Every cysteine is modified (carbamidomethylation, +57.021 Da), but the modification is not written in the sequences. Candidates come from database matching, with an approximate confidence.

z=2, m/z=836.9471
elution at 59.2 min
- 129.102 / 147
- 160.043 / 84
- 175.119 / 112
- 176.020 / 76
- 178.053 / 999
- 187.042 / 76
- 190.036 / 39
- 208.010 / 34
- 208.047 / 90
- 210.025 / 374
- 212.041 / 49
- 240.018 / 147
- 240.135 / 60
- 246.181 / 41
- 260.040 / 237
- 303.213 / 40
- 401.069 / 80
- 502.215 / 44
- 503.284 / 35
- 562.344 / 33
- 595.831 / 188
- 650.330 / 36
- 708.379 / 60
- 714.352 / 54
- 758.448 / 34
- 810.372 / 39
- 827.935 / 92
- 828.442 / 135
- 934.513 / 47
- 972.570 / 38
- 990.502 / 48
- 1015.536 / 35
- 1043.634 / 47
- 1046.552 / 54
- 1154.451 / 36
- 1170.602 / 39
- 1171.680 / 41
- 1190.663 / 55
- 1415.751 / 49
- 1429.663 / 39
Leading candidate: KEEDQATLVEQVKR
Assignment confidence: confident
Alternatives: n/a
Molecular formula: C70H121N21O26; Theoretical neutral mass: 1671.8792 Da; Mass error: +0.3 ppm; Matched intensity: 17%; Cleavages seen: 5 of 13; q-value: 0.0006; Stretches of unproven order: K1-E2, E3-D4, Q5-L8, V9-V12
Peak assignments: 175.119 [y1]; 240.135 [b2-18]; 303.213 [y2]; 502.215 [b4]; 708.379 [y12^2]; 758.448 [y6]; 827.935 [precursor-18^2]; 828.442 [precursor-17^2]; 1171.680 [y10]; 1415.751 [y12]

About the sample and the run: The study covers Homo sapiens and Mus musculus. The protease used was trypsin. Instrument of acquisition: Q Exactive.